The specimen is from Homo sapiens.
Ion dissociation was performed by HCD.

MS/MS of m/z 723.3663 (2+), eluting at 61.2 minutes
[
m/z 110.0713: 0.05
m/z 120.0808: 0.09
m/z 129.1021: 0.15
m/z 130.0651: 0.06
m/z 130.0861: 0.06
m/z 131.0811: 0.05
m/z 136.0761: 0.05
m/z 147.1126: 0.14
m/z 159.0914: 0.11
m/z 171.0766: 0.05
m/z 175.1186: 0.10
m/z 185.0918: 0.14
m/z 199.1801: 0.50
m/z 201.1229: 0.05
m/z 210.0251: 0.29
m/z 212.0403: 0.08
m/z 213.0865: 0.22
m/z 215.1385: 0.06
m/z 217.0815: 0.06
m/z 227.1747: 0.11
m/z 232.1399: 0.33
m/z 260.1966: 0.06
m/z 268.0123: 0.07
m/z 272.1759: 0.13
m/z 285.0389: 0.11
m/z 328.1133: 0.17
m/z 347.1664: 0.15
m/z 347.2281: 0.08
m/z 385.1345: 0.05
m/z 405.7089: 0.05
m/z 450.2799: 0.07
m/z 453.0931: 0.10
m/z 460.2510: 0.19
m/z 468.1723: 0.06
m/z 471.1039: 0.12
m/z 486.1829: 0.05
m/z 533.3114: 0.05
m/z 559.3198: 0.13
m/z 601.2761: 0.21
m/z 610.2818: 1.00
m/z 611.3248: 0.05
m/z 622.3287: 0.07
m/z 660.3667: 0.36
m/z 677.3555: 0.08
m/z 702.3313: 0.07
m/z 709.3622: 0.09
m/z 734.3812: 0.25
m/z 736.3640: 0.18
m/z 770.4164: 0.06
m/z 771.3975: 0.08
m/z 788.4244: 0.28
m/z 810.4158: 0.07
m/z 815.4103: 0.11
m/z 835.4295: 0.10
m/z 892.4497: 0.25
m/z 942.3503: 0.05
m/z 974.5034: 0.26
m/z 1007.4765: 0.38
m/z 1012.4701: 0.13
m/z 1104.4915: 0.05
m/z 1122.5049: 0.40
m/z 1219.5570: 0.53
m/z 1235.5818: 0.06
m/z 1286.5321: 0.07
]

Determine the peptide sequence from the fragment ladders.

For precursor m/z 723.3663 and charge 2+: neutral mass 1444.718 Da.

We read the y series from the C-terminus, starting from water plus a proton (19.018):
y1 147.1126: +128.0948 = K
y2 260.1966: +113.0840 = L/I
y3 347.2281: +87.0315 = S
y4 533.3114: +186.0833 = W
y6 677.3555: +144.0441 = a gap (could be G + S, in either order)
y7 734.3812: +57.0257 = G
y8 835.4295: +101.0483 = T
y9 892.4497: +57.0202 = G
y10 1007.4765: +115.0268 = perhaps D
y11 1122.5049: +115.0284 = D
y12 1219.5570: +97.0521 = P
Subtract the last y ion from the whole peptide (MH+): 226.17 = perhaps L/I + L/I

Partial sequence: [gap 226.17]PD[gap 115.0268]GTG[gap 144.0441]WSLK. L is written for L/I.

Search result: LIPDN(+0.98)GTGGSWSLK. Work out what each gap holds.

226.17: LI, 226.168 by calculation
115.0268: N(+0.98), 115.027 by calculation
144.0441: GS, 144.053 by calculation
Its calculated mass is 1444.720 Da, and the precursor gives 1444.718.

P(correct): 99%
Assignments: 610.2818 y12^2, 1219.5570 y12, 199.1801 a2, 1122.5049 y11, 1007.4765 y10, 734.3812 y7, 892.4497 y9, 213.0865 PD internal, 601.2761 y12-18^2, 328.1133 PDN(+0.98) internal, 129.1021 y1-18, 185.0918 PD-28 internal, 147.1126 y1, 159.0914 imm W, 227.1747 b2, 835.4295 y8, 677.3555 y6, 347.2281 y3, 130.0861 y1-17, 260.1966 y2, 1104.4915 y11-18, 201.1229 SL internal, 385.1345 PDN(+0.98)G internal, 533.3114 y4, 486.1829 PDN(+0.98)GT internal